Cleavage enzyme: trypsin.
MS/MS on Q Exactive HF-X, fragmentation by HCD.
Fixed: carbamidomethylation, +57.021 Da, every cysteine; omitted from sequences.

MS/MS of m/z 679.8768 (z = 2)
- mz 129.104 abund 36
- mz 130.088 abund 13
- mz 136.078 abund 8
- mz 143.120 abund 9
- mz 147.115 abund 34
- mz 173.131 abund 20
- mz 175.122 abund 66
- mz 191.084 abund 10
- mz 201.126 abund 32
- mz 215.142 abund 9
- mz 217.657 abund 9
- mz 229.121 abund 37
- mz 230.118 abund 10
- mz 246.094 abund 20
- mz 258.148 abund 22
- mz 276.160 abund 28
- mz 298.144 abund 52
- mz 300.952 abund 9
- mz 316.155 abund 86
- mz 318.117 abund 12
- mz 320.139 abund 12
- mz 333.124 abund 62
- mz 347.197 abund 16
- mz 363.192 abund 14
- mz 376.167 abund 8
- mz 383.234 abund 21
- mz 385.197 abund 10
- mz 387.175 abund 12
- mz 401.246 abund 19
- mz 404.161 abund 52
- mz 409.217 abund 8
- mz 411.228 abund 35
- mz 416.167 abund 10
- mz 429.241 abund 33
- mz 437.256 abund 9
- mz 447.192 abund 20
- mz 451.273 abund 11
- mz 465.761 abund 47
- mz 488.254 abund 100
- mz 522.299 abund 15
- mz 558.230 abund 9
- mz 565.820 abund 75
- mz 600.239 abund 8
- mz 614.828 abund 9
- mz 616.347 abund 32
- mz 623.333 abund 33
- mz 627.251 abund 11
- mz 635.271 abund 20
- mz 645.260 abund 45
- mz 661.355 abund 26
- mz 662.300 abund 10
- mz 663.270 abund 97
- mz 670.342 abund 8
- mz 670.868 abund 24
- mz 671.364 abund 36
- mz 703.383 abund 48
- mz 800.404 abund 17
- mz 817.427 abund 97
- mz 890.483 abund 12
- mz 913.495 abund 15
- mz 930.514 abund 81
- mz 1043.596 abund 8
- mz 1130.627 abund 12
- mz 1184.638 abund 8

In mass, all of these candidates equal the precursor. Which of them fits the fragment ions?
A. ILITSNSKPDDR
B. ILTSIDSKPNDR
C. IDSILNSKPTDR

(C)
Matched b and y ions: 3 for A, 3 for B and 17 for C.

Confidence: secure, 99%
Peak identities: 488.25 y4, 817.43 y7, 316.16 b3, 930.51 y8, 565.82 y10++, 175.12 y1, 298.14 b3-H2O, 703.38 y6, 465.76 y8++, 229.12 b2, 671.36 precursor-NH3++, 411.23 b4-H2O, 429.24 b4, 623.33 y11++, 616.35 y5, 201.13 a2, 670.87 precursor-H2O++, 401.25 a4, 800.40 y7-NH3, 913.50 y8-NH3, 522.30 y9++, 1130.63 y10, 1184.64 b11, 409.22 y7++, 1043.60 y9